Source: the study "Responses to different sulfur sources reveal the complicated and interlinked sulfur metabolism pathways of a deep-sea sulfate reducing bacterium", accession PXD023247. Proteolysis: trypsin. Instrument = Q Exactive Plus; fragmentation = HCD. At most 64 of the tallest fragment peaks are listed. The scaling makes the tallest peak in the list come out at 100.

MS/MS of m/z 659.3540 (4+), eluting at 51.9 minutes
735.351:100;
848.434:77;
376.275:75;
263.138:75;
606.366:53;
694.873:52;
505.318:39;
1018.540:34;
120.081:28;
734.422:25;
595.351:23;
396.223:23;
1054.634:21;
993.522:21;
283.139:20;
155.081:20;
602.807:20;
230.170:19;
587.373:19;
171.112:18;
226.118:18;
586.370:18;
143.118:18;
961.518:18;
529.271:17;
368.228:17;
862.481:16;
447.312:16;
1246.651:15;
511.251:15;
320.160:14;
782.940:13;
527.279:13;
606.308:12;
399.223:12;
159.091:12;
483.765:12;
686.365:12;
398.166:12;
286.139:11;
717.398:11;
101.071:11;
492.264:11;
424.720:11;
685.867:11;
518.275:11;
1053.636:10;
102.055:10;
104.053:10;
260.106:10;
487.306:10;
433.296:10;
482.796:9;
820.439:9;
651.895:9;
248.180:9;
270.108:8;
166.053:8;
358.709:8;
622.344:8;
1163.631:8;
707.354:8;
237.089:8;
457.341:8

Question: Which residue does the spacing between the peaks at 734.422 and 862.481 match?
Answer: The residue matching the gap of 128.059 is glutamine (Q), residue mass 128.059.

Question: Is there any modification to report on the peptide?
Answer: Yes, specifically a TMT 6/10/11-plex tag on the N-terminus and a TMT 6/10/11-plex tag on K20.

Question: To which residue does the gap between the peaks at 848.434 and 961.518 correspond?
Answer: It works out to 113.084, which fits leucine or isoleucine (L/I) (residue mass 113.084).

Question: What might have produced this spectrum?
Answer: [TMT6plex]-FDNEIIGIDPGAGIMQQTEK[TMT6plex], 99%

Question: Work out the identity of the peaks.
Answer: 101.071 -> imm. Q; 102.055 -> imm. E; 104.053 -> imm. M; 120.081 -> imm. F; 143.118 -> internal IG-CO; 155.081 -> internal PG; 171.112 -> internal IG; 226.118 -> internal PGA; 230.170 -> tag ion; 260.106 -> internal MQ; 270.108 -> internal DPG; 283.139 -> internal PGAG; 286.139 -> internal GID; 358.709 -> y4-H2O++; 376.275 -> y1; 396.223 -> internal PGAGI; 399.223 -> internal IGID; 487.306 -> y2-H2O; 492.264 -> b2; 505.318 -> y2; 606.308 -> b3; 606.366 -> y3; 685.867 -> y11-H2O++; 686.365 -> y11-NH3++; 694.873 -> y11++; 707.354 -> a4; 717.398 -> y4-NH3; 734.422 -> y4; 735.351 -> b4; 820.439 -> a5; 848.434 -> b5; 862.481 -> y5; 961.518 -> b6; 993.522 -> y6; 1018.540 -> b7; 1163.631 -> y8; 1246.651 -> b9

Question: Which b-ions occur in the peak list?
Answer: b2, b3, b4, b5, b6, b7 and b9.

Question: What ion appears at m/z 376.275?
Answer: For m/z 376.275, the assignment is y1: the last residue (K), charge 1+.

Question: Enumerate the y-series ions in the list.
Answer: y1, y2, y3, y4, y5, y6, y8 and y11.